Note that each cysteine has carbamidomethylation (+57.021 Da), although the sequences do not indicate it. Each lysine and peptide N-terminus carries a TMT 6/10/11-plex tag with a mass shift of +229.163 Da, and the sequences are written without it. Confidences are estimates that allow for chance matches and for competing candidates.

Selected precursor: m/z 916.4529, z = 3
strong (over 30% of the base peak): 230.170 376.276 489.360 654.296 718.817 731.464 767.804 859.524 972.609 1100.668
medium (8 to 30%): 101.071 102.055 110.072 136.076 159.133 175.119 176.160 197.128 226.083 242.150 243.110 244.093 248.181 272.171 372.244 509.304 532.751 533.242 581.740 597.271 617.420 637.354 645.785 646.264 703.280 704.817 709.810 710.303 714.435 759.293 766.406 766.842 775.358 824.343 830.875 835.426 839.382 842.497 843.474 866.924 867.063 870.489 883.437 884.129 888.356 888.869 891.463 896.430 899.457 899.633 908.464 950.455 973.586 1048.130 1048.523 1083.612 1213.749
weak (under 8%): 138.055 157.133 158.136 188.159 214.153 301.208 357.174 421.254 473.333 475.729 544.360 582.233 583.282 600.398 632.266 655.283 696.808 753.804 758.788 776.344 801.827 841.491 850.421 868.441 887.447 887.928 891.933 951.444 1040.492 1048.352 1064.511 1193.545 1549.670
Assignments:
  376.276 y(1)
  489.360 y(2)
  617.420 y(3)
  731.464 y(4)
  859.524 y(5)
  972.609 y(6)
  1100.668 y(7)
  1213.749 y(8)
  301.208 b(1)
  372.244 b(2)
  509.304 b(3)
  766.406 b(5)
  581.740 b(8)^2+
  646.264 b(9)^2+
  703.280 b(10)^2+
  767.804 b(11)^2+
  824.343 b(12)^2+
  600.398 y(3)-17
  714.435 y(4)-17
  842.497 y(5)-17
  899.457 y(13)-17^2+
  835.426 b(6)-98
  950.455 b(7)-98
  475.729 b(7)-98^2+
  532.751 b(8)-98^2+
  1193.545 b(9)-98
  597.271 b(9)-98^2+
  654.296 b(10)-98^2+
  718.817 b(11)-98^2+
  759.293 b(11)-17^2+
  775.358 b(12)-98^2+
  839.382 b(13)-98^2+
  214.153 int. IQ-28
  226.083 int. NE-18
  242.150 int. IQ
  243.110 int. QN
  244.093 int. NE
  101.071 imm Q
  102.055 imm E
  110.072 imm H
  230.170 cleaved tag
What it could be:
1. AAHQES(ph)DNENEIQIQNQLK | secure, 99%
Modified residues: phosphorylation on S6 | Calculated monoisotopic mass: 2746.3329 Da | Mass error: +1.4 ppm | Explained intensity: 64% | Cleavages seen: 15 of 18 | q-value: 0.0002 | Species: Mus musculus | Residues whose order the peaks leave open: Q4-E5, S6-N8

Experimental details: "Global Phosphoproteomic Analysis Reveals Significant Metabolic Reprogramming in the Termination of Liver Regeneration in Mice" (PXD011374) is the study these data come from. This one is from Mus musculus. Sample details: material: liver; extract: phosphopeptides (IMAC enrichment). Protease: trypsin. Instrument: Q Exactive Plus; fragmentation: HCD.